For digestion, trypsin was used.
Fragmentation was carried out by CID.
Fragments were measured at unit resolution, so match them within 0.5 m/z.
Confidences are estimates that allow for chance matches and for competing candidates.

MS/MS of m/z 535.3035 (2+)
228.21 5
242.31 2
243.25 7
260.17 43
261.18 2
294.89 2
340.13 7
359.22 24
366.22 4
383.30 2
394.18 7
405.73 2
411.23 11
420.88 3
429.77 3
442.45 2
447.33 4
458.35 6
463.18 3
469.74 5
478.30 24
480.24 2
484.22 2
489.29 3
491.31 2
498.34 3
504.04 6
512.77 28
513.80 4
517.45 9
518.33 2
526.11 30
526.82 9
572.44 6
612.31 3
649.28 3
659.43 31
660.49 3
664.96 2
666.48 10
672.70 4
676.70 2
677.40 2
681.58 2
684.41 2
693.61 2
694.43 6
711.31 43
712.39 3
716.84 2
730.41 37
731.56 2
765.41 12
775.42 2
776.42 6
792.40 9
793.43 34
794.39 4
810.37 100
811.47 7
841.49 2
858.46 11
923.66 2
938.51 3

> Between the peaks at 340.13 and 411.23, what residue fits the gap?
A difference of 71.10 is observed; it matches alanine (A), residue mass 71.04.

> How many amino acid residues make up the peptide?
Residues: 10.

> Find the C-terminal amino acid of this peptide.
Leucine or isoleucine, i.e. L/I.

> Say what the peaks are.
y2+ +KL (260.17), y3+ +V (359.22), y4+ +V (458.35), y5+ +N (572.44), y6+ +S (659.43), y7+ +A (730.41), y8+ +Q (858.46), y8++ (429.77), y9++ +P (478.30), b3+ +[+57.0215]-GPQ (340.13), b4+ +A (411.23), b5+ +S (498.34), b6+ +N (612.31), b7+ +V (711.31), b8+ +V (810.37), y8-NH3+ (841.49), b4-NH3+ (394.18), b5-H2O+ (480.24), b8-H2O+ (792.40), p-H2O++ (526.11), y6+ isotope (660.49), y7+ isotope (731.56), b8+ isotope (811.47)

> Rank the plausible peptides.
  [+57.0215]-GPQASNVVKL, very likely

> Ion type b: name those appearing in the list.
b3, b4, b5, b6, b7 and b8.

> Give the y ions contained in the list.
y2, y3, y4, y5, y6, y7, y8 and y9.

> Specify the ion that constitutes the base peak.
m/z: 810.37 | Ion: b8+ | Description: the first 8 residues (GPQASNVV), charge 1+

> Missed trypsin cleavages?
Missed cleavage count: 1; located after K9.